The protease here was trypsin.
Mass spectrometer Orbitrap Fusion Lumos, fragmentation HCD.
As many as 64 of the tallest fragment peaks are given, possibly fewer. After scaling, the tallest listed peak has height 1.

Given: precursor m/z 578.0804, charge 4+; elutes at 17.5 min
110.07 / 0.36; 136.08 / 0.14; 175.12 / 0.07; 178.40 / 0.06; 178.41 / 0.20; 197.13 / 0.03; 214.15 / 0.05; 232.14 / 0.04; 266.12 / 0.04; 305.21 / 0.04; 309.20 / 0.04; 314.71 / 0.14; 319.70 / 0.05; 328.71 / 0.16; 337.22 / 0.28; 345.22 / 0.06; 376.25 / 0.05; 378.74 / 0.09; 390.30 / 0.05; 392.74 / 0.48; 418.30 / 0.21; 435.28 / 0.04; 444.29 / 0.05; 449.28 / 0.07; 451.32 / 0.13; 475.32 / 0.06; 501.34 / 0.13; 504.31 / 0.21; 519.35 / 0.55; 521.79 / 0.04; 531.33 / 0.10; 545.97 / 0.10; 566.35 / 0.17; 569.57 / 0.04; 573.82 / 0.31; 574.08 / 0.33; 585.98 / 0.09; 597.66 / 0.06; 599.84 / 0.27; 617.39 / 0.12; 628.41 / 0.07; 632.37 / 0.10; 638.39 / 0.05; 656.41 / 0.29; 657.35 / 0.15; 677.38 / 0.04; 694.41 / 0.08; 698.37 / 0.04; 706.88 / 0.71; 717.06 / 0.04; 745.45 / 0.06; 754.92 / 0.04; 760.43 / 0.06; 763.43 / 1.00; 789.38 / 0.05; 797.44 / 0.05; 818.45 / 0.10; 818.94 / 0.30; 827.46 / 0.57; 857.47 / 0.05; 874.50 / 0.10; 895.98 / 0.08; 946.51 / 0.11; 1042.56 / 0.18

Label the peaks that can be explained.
{"175.12": "y1 +R", "232.14": "y2 +G", "345.22": "y3 +I", "444.29": "y4 +V", "531.33": "y5 +S", "632.37": "y6 +T", "760.43": "y7 +Q", "1042.56": "y10 +PGQ", "521.79": "y10(2+)", "599.84": "y11(2+) +R", "657.35": "y12(2+) +D", "706.88": "y13(2+) +V", "763.43": "y14(2+) +I", "827.46": "y15(2+) +Q", "895.98": "y16(2+) +H", "597.66": "y16(3+)", "946.51": "y17(2+) +T", "418.30": "b1 +(tmtpro)-I", "519.35": "b2 +T", "656.41": "b3 +H", "328.71": "b3(2+)", "392.74": "b4(2+) +Q", "449.28": "b5(2+) +I", "698.37": "y13-17(2+)", "754.92": "y14-17(2+)", "818.45": "y15-18(2+)", "818.94": "y15-17(2+)", "501.34": "b2-18", "638.39": "b3-18", "319.70": "b3-18(2+)", "390.30": "a1", "628.41": "a3", "573.82": "parent-17(4+)", "266.12": "internal HQ", "110.07": "H immonium", "305.21": "cleaved tag", "574.08": "parent-17(4+) M+1"}

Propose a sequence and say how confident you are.
(tmtpro)-ITHQIVDRPGQQTSVIGR 99%